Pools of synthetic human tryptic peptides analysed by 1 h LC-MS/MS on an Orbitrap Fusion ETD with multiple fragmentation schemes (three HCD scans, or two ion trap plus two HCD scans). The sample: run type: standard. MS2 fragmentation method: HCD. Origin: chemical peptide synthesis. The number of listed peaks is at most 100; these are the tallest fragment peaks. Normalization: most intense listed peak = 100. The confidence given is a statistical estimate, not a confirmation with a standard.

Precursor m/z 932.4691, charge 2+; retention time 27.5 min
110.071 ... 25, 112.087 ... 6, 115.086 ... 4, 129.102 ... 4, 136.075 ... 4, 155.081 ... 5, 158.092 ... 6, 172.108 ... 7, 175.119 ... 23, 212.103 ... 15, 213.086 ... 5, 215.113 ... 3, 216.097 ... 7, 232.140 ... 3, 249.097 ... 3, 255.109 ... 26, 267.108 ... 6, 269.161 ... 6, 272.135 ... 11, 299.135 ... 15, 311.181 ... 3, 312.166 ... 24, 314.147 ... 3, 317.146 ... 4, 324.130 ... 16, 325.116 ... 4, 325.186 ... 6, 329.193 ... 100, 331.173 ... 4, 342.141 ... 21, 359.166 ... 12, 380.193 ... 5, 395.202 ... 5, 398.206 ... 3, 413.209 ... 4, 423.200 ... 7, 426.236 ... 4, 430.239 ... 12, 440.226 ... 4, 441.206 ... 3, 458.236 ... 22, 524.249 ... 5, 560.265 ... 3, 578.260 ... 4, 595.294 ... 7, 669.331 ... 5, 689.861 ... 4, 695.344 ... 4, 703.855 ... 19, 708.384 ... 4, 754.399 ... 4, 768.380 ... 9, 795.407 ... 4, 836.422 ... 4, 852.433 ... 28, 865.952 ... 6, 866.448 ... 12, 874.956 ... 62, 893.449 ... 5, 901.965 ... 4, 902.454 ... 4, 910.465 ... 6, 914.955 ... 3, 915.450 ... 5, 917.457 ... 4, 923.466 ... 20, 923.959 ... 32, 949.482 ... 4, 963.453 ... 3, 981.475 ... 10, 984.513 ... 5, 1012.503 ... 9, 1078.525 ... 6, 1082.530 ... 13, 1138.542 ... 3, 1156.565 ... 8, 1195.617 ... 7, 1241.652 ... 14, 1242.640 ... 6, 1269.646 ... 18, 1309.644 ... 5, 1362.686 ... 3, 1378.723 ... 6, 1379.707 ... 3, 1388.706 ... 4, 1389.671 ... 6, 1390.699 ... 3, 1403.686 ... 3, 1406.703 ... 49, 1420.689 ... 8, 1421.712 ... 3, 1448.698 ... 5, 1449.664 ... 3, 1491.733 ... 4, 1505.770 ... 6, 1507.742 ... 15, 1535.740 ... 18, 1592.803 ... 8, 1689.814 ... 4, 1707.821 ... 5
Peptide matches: {"DRSVPNLTEGSLHEPGR": 0.99}
PTMs: none; Monoisotopic mass: 1862.9235 Da; Mass error: +0.1 ppm; Share of listed intensity explained: 77%; Backbone bonds with an ion: 16 of 16
Annotated peaks:
175.12	y1
232.14	y2
329.19	y3
595.29	y5
708.38	y6
795.41	y7
852.43	y8
981.48	y9
1082.53	y10
1195.62	y11
1309.64	y12
1505.77	y14
1592.80	y15
874.96	y16(2+)
272.14	b2
359.17	b3
458.24	b4
669.33	b6
1012.50	b9
1156.57	b11
1269.65	b12
1406.70	b13
703.86	b13(2+)
1535.74	b14
768.38	b14(2+)
1689.81	b16
158.09	y1-NH3
215.11	y2-NH3
311.18	y3-H2O
312.17	y3-NH3
865.95	y16-H2O(2+)
255.11	b2-NH3
342.14	b3-NH3
440.23	b4-H2O
441.21	b4-NH3
1138.54	b11-H2O
1389.67	b13-NH3
695.34	b13-NH3(2+)
331.17	a3
430.24	a4
984.51	a9
1241.65	a12
1507.74	a14
923.47	precursor-H2O(2+)
923.96	precursor-NH3(2+)
155.08	int PG
212.10	int PN
249.10	int HE-H2O
267.11	int HE
325.19	int PNL
380.19	int LHE
395.20	int GSLH
398.21	int SVPN
426.24	int PNLT
110.07	imm(H)
112.09	imm(R-NH3)